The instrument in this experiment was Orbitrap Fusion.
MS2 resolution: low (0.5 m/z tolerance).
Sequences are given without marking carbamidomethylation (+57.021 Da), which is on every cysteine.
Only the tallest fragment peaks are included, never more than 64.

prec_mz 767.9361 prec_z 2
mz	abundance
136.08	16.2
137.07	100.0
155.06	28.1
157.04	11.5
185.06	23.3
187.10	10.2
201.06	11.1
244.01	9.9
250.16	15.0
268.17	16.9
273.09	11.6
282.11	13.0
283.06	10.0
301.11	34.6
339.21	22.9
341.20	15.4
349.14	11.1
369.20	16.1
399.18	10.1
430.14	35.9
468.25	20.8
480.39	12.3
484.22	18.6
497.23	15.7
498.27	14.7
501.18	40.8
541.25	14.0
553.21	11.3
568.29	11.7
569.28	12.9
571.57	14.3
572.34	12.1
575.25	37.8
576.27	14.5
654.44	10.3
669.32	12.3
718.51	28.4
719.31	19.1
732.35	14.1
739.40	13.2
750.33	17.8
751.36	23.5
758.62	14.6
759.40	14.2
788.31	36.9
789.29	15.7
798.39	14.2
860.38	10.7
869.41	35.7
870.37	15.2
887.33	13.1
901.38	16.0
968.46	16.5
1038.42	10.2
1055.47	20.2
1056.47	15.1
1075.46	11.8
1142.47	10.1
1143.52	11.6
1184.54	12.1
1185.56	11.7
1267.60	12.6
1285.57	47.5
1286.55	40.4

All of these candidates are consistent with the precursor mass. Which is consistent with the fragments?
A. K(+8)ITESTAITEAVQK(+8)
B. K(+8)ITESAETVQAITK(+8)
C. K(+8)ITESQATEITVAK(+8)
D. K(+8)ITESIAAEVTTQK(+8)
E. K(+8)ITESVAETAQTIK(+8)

E, i.e. K(+8)ITESVAETAQTIK(+8). Counting the matched b and y ions gives 10 for A, 10 for B, 8 for C, 10 for D and 17 for E.

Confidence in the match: almost certain
Ion assignments: 137.07: y1-H2O, 155.06: y1, 250.16: b2, 268.17: y2, 369.20: y3, 497.23: y4, 568.29: y5, 669.32: y6, 798.39: y7, 869.41: y8, 870.37: y8 isotope, 968.46: y9, 1038.42: b10, 1055.47: y10, 1056.47: y10 isotope, 1184.54: y11, 1267.60: b12, 1285.57: y12, 1286.55: y12 isotope